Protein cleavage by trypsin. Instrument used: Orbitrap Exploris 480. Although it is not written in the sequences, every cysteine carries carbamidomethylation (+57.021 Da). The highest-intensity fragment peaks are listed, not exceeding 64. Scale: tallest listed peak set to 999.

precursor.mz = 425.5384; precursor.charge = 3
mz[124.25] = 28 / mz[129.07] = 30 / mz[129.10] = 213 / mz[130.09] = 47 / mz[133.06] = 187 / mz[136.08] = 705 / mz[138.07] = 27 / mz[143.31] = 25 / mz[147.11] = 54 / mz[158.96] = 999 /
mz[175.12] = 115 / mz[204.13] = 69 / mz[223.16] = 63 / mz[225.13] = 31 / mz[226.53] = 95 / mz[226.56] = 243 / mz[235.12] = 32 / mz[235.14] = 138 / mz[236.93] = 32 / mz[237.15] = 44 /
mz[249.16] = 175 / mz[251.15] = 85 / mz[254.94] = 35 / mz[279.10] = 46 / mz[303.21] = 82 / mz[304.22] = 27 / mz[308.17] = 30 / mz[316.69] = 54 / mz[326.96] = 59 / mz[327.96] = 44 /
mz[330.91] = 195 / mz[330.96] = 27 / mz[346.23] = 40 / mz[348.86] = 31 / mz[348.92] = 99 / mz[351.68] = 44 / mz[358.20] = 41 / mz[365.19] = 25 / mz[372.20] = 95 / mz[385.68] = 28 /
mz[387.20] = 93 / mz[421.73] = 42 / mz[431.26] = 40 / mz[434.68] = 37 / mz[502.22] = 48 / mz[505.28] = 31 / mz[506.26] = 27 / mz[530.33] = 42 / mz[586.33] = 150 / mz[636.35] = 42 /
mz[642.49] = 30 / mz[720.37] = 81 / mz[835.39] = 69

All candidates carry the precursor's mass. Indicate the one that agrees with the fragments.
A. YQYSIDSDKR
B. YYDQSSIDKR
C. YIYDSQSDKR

Result: C, YIYDSQSDKR. A count of matched b and y ions gives 3 for A, 2 for B and 5 for C.

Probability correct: 0.98
Fragment matches: imm. Y (136.08); a2 (249.16); y1 (175.12); y2 (303.21); y6 (720.37); y7 (835.39); y6-H2O++ (351.68); y4 (505.28)